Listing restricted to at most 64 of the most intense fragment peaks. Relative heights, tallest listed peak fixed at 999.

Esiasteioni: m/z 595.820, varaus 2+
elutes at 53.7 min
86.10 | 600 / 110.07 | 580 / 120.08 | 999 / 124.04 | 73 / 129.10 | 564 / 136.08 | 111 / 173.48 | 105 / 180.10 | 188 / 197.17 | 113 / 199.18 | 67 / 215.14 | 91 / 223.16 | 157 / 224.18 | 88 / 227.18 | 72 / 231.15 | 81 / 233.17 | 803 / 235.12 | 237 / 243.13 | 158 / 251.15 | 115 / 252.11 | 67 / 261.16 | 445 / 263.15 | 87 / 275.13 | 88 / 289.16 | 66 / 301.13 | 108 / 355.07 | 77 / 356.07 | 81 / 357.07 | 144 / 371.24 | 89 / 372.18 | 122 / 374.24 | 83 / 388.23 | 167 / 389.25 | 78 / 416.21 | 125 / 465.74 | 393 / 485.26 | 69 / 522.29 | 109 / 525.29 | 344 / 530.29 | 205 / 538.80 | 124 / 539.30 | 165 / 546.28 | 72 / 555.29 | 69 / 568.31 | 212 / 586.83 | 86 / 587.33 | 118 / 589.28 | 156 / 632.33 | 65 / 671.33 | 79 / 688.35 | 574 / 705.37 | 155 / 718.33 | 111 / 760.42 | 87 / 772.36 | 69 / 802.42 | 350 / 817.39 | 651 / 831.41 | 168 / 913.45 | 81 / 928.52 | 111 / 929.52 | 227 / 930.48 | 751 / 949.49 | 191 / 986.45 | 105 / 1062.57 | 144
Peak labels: 86.10 imm L/I | 110.07 imm H | 120.08 imm F | 136.08 imm Y | 199.18 int LL-CO | 215.14 int LE-CO | 227.18 int LL | 233.17 a2+ | 243.13 int LE | 252.11 int HN | 261.16 b2+ | 263.15 y4++ | 301.13 int YH | 374.24 b3+ | 388.23 y3+ | 465.74 y7++ | 522.29 y8++ | 525.29 y4+ | 671.33 y5-NH3+ | 688.35 y5+ | 817.39 y6+ | 913.45 y7-NH3+ | 930.48 y7+
First choice: FLLEYHNRV, very high
Modified residues: none | Bond coverage: 6 of 8 | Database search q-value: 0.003 | From protein: Sorting nexin-6 (SNX6, Q9UNH7) | Location: 216-224 | Organism: Homo sapiens | Observed mass: 1189.625 Da
Apparently also in the isolation window: KLFPHHIGEL (2+, m/z 595.84): 389.25 b3+ | 568.31 y5+ | 705.37 y6+ | 760.42 b6+ | 802.42 y7+ | 949.49 y8+ | 1062.57 y9+

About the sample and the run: The biological material was derived from Homo sapiens. Conditions of this sample: run type: fraction series; strain: SK-N-MC expressing HLA-A*02:01; material: cells; health: Ewing sarcoma; treatment: interferon gamma; dose: 100 IU/mL; time: 24 h; extract: HLA class I peptides (bb7.2 immunoprecipitation); fraction: 1. Peptides analyzed as is, no protease digest. Peptides were fragmented with HCD and the spectra were recorded on Orbitrap Fusion.